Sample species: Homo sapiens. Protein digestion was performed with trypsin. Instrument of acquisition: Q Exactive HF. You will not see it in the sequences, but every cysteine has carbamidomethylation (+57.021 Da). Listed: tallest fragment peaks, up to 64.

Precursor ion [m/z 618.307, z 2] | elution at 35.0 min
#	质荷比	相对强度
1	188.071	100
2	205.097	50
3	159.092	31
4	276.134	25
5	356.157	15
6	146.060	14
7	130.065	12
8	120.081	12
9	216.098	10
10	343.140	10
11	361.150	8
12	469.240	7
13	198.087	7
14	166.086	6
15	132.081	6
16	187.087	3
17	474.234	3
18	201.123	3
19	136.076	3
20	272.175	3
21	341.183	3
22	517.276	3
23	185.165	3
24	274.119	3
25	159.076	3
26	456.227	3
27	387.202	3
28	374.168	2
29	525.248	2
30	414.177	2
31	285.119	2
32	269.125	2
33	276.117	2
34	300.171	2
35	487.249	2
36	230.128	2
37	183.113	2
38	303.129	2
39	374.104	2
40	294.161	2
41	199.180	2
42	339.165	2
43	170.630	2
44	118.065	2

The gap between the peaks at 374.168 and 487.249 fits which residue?
Measured gap 113.081 versus residue mass 113.084: a match to leucine or isoleucine (L/I).

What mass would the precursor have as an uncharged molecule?
1234.599 Da, from (m/z − 1.00728) × 2.

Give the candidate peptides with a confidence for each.
ASQSISSWLAW
Confidence: 0.99

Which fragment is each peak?
205.097 -> y1, 159.092 -> imm W, 276.134 -> y2, 356.157 -> b4-H2O, 343.140 -> SSW-H2O internal, 361.150 -> SSW internal, 469.240 -> b5-H2O, 187.087 -> y1-H2O, 474.234 -> ISSW internal, 159.076 -> b2, 387.202 -> SWL internal, 374.168 -> b4, 285.119 -> SQS-H2O internal, 269.125 -> b3-H2O, 487.249 -> b5, 303.129 -> SQS internal

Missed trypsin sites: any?
No site was missed.

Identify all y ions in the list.
y1 and y2.